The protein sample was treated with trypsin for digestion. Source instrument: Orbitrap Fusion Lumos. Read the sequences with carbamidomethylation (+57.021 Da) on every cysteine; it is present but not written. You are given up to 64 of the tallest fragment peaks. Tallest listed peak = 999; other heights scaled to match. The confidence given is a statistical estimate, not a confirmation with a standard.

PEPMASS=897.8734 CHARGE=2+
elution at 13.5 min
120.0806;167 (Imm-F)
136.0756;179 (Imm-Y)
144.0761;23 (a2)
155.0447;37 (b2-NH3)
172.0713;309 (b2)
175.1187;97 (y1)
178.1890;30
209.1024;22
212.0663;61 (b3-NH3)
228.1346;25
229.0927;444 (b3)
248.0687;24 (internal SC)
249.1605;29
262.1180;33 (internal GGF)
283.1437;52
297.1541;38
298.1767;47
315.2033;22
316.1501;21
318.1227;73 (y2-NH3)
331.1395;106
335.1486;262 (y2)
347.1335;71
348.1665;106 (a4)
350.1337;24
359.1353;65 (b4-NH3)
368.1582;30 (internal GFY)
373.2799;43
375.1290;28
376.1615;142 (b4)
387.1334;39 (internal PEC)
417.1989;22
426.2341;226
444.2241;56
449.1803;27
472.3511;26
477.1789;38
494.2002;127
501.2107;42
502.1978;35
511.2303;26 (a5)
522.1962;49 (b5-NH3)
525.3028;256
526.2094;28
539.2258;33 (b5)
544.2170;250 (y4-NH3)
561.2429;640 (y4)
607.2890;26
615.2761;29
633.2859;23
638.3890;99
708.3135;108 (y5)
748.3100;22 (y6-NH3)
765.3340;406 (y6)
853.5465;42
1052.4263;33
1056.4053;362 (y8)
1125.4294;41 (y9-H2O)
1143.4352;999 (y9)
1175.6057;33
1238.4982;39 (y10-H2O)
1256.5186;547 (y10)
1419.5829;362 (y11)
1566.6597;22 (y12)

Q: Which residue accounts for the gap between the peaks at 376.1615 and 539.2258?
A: Delta = 163.0643; match: tyrosine (Y) (residue mass 163.0633).

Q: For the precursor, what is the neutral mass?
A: 1793.732 Da, i.e. (m/z − 1.00728) × 2.

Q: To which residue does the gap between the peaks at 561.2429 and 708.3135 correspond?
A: A gap of 147.0706 fits phenylalanine (F), residue mass 147.0684.

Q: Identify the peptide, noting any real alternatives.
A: NGGFYLSCMGFPECR (prob. 0.99)

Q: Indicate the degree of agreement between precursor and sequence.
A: Calculated m/z: 897.8735; error: -0.1 ppm.

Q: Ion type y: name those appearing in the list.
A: y1, y2, y4, y5, y6, y8, y9, y10, y11 and y12.

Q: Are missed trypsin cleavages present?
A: Zero missed sites.

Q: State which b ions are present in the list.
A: b2, b3, b4 and b5.